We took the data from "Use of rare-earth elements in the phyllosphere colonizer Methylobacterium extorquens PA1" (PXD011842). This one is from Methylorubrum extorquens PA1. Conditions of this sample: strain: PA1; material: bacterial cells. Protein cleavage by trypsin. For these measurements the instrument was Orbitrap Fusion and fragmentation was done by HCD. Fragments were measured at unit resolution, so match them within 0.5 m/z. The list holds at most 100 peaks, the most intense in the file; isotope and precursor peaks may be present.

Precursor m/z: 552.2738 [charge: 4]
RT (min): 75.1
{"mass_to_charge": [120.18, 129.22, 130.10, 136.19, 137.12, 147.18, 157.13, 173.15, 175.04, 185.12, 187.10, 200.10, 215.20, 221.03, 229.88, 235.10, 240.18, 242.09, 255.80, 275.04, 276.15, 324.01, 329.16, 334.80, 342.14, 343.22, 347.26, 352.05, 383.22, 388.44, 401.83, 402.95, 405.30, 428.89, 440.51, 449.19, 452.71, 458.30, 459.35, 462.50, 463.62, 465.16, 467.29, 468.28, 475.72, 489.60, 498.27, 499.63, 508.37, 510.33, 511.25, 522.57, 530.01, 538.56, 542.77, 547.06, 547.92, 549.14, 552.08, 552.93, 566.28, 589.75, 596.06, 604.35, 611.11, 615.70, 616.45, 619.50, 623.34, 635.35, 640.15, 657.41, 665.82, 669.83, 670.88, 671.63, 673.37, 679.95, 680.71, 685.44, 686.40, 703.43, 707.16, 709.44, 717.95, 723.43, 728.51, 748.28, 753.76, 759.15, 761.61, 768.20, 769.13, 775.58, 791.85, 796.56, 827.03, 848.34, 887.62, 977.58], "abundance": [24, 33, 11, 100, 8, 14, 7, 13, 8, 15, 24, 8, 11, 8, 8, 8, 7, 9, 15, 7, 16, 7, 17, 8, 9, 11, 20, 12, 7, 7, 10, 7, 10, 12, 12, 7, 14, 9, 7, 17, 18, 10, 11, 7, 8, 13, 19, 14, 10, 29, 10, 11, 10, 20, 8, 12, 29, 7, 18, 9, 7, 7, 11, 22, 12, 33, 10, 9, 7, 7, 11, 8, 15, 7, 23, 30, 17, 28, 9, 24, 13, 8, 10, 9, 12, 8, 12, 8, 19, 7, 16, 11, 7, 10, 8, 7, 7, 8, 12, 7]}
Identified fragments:
120.18	immonium F
129.22	y1-H2O+
136.19	immonium Y
147.18	y1+
215.20	b2+
276.15	y2+
343.22	b6++
347.26	y3+
449.19	b4-H2O+
467.29	b4+
510.33	y4+
511.25	y4+ isotope
615.70	y10++
657.41	a6+
673.37	y5+
679.95	y11++
685.44	b6+
686.40	b6+ isotope
717.95	b12++
761.61	y12++
887.62	y7+
977.58	b8+
Top candidate: TLHDAFYETLKDVYYAEK, probability 99%
Modified residues: none | Matched intensity: 34% | Bond coverage: 12 of 17 | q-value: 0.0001 | Order not fixed by the main ion series: T1-L2, H3-D4, A5-F6, T9-K11